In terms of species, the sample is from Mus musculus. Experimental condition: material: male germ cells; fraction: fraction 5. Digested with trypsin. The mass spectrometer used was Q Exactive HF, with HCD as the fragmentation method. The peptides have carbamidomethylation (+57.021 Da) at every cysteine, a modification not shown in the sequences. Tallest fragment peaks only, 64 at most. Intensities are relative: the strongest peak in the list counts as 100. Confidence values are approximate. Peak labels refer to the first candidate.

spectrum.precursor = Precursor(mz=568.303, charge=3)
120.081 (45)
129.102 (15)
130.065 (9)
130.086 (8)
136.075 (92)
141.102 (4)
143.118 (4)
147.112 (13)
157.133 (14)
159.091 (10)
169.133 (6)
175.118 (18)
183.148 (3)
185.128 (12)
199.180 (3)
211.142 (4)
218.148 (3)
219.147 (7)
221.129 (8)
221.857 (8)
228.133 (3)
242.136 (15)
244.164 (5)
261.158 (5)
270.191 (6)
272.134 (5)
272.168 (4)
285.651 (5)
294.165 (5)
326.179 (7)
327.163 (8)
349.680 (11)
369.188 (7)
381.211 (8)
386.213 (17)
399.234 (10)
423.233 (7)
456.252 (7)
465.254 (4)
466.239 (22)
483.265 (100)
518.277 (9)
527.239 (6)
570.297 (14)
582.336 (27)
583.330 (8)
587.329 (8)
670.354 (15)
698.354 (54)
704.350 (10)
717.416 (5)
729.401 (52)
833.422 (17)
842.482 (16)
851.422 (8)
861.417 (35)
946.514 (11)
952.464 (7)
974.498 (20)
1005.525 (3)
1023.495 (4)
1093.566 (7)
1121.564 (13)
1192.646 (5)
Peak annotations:
- 175.12: y1
- 386.21: y3
- 483.27: y4
- 242.14: y4²⁺
- 582.34: y5
- 729.40: y6
- 842.48: y7
- 270.19: b2
- 399.23: b3
- 456.25: b4
- 570.30: b5
- 285.65: b5²⁺
- 698.35: b6
- 349.68: b6²⁺
- 861.42: b7
- 974.50: b8
- 1121.56: b9
- 272.13: y2-NH3
- 369.19: y3-NH3
- 465.25: y4-H2O
- 466.24: y4-NH3
- 833.42: a7
- 1093.57: a9
- 261.16: internal-LF
- 120.08: imm(F)
- 136.08: imm(Y)
Possible peptides:
1. RLEGNQYLFVPPNR [0.99]
Mods: none; Monoisotopic mass: 1701.8951 Da; Share of listed intensity explained: 69%; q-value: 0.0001; Protein match: NAD-dependent protein deacetylase sirtuin-1 (Sirt1, Q923E4); Residues: 626-639; Observed mass: 1701.887 Da
Looks chimeric with: LATFWHYAK, 2+, precursor 568.79. Ions: y1 147.11, b2 185.13, y2 218.15, y3 381.21, y5 704.35, y7 952.46, y8 1023.50